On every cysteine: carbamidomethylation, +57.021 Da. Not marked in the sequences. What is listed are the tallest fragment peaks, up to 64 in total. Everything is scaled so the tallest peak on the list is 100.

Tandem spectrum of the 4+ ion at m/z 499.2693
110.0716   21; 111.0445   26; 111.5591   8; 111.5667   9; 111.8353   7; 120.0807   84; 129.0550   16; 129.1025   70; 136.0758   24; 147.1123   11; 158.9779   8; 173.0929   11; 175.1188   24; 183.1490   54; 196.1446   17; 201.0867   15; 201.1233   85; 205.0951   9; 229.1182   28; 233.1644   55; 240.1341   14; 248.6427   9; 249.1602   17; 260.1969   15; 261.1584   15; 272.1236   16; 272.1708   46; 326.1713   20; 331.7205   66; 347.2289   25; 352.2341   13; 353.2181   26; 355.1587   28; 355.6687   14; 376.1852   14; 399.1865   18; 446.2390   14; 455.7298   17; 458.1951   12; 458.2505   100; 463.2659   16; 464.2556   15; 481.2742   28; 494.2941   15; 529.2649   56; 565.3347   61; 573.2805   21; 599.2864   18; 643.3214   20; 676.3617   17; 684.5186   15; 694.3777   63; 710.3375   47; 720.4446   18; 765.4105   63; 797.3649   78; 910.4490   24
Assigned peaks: 175.1188 = y1; 272.1708 = y2; 458.2505 = y3; 573.2805 = y4; 710.3375 = y5; 355.6687 = y5²⁺; 797.3649 = y6; 399.1865 = y6²⁺; 910.4490 = y7; 455.7298 = y7²⁺; 529.2649 = y8²⁺; 643.3214 = y10²⁺; 352.2341 = b3-H2O; 353.2181 = b3-NH3; 481.2742 = b4-NH3; 326.1713 = internal PID; 376.1852 = internal DIF; 110.0716 = imm(H); 120.0807 = imm(F)
Peptide call: QLKQPIDIFLSHDWPR via the M+1 peak [45%]; Q(deam)LKQPIDIFLSHDWPR [35%]; QLKQ(deam)PIDIFLSHDWPR [10%]
Source protein: Lariat debranching enzyme (DBR1, Q9UK59) | Measured neutral mass: 1993.048 Da (M+1 peak)

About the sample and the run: Species: Homo sapiens. Cleavage enzyme: trypsin. Ions fragmented via HCD.